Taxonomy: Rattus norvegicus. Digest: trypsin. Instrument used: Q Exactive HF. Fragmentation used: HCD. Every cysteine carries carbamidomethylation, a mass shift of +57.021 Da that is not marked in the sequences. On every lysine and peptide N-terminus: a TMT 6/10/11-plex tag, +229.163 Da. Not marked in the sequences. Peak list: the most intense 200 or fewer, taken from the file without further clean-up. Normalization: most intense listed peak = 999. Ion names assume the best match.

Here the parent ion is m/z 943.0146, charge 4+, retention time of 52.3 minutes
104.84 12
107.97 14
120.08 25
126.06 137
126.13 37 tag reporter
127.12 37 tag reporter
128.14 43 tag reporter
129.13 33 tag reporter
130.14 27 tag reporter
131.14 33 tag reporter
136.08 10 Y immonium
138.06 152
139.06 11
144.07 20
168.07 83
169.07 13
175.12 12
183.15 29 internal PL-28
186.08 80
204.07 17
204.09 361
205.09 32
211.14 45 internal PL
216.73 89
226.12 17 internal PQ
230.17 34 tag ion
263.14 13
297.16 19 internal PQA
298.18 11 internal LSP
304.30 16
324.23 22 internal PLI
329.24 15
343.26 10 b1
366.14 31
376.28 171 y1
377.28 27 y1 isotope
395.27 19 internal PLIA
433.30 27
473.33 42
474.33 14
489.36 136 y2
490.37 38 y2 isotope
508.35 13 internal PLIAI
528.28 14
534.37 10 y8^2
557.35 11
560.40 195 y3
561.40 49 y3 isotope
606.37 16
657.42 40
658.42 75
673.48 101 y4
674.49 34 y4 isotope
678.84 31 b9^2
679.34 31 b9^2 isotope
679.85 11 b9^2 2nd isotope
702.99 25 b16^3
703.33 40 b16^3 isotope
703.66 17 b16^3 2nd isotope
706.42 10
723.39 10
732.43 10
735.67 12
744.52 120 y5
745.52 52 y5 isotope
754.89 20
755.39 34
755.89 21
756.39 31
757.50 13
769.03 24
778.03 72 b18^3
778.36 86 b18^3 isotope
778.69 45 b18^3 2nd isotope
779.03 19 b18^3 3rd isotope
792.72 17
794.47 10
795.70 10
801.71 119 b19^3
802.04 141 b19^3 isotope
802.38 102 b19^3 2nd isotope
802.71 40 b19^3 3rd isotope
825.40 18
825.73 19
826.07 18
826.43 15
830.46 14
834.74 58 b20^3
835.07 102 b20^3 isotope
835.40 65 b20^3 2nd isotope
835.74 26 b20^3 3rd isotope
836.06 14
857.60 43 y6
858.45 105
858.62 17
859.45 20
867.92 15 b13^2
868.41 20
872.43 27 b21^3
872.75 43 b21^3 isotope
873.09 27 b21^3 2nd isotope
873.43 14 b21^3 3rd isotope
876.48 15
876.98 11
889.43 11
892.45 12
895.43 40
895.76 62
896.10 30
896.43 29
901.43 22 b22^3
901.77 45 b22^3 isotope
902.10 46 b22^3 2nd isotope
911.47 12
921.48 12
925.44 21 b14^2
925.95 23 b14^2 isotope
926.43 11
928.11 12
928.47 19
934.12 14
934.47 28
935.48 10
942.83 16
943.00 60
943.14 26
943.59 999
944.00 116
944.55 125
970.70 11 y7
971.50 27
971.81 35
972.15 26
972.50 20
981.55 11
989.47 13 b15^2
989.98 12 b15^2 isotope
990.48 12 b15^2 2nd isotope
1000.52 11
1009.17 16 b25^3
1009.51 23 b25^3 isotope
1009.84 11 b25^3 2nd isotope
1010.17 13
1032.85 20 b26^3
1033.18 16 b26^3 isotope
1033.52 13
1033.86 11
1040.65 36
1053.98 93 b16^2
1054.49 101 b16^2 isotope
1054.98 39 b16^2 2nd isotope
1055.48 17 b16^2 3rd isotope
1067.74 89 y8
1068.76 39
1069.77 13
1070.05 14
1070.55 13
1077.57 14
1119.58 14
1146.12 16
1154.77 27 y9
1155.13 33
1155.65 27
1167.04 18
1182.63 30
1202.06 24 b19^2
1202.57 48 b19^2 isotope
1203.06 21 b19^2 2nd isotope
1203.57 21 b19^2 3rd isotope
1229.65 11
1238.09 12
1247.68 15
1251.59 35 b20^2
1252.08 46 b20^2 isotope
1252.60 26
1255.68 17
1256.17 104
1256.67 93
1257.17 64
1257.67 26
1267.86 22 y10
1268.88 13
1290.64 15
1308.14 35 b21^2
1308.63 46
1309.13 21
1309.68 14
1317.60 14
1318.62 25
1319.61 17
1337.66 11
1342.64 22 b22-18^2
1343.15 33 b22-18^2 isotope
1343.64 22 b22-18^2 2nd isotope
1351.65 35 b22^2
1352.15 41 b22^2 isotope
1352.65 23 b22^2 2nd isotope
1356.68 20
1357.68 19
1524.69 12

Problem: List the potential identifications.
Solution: LYAESYERDPSGHDQEPQAVLSPLIAIALK (confidence 99%)